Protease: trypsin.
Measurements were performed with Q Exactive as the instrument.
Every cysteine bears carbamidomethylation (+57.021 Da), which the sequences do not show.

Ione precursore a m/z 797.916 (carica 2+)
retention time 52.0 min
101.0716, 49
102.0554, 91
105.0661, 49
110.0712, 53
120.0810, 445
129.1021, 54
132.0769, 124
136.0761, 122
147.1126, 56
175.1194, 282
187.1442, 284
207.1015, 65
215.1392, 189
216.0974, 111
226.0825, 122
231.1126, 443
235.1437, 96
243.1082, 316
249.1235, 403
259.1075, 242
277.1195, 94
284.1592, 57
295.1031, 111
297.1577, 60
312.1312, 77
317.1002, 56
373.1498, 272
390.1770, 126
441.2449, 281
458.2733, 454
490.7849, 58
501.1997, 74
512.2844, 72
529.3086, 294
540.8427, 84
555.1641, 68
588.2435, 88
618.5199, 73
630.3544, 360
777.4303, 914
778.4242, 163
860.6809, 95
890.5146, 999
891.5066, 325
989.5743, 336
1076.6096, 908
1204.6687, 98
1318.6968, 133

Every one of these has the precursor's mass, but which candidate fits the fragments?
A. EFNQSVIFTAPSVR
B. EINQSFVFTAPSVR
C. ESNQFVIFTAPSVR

Selected: A, EFNQSVIFTAPSVR. Matched ions (b and y): 11 for A, 6 for B and 7 for C.

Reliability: firm
Peak labels:
101.0716 → immonium Q
102.0554 → a1+
120.0810 → immonium F
175.1194 → y1+
216.0974 → int QS
243.1082 → int NQ
249.1235 → a2+
259.1075 → b2-H2O+
277.1195 → b2+
284.1592 → int PSV
373.1498 → b3-H2O+
390.1770 → int FNQ
441.2449 → y4-NH3+
458.2733 → y4+
501.1997 → b4-H2O+
512.2844 → y5-NH3+
529.3086 → y5+
588.2435 → b5-H2O+
630.3544 → y6+
777.4303 → y7+
890.5146 → y8+
989.5743 → y9+
1076.6096 → y10+
1204.6687 → y11+
1318.6968 → y12+